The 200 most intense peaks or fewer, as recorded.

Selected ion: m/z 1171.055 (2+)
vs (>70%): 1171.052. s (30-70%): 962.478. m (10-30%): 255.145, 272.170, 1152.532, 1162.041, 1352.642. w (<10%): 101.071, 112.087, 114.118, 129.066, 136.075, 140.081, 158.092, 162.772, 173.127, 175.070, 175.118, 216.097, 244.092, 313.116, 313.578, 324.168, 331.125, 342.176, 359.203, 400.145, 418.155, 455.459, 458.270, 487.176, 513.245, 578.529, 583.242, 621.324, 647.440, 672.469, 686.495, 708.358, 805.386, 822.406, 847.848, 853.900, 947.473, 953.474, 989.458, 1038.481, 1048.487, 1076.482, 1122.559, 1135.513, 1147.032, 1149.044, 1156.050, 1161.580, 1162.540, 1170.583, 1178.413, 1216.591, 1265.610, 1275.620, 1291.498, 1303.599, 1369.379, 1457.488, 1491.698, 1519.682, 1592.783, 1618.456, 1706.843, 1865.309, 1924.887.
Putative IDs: {"SSQDSLNTRSLNSENSYVSPR": 0.99}
Chemical formula: C94H153N31O39; Calculated monoisotopic mass: 2340.0942 Da; Cleavages seen: 14 of 20; Measured neutral mass: 2340.095 Da; Residues whose order the peaks leave open: Q3-D4, S5-N7, T8-R9, S13-E14
Ion assignments:
imm. Q: 101.071
imm. R-17: 112.087
imm. Y: 136.075
y1-17: 158.092
b2: 175.070
y1: 175.118
internal-SQ: 216.097
internal-QD: 244.092
y2-17: 255.145
y2: 272.170
internal-SQD: 331.125
y3-17: 342.176
y3: 359.203
b4-18: 400.145
b4: 418.155
y4: 458.270
b5-18: 487.176
y5: 621.324
y6: 708.358
y14^2: 805.386
y7: 822.406
y15-17^2: 853.900
y17-18^2: 953.474
y17^2: 962.478
b9: 989.458
y9: 1038.481
b10: 1076.482
y10-17: 1135.513
y10: 1152.532
parent-18^2: 1162.041
parent-18^2+i: 1162.540
parent^2: 1171.052
y11: 1265.610
a12: 1275.620
b12: 1303.599
y12: 1352.642
y13-17: 1491.698
b14: 1519.682
y14-17: 1592.783
y15-17: 1706.843

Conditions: Experimental condition: run type: standard. Ion dissociation was performed by HCD. Origin: chemical peptide synthesis.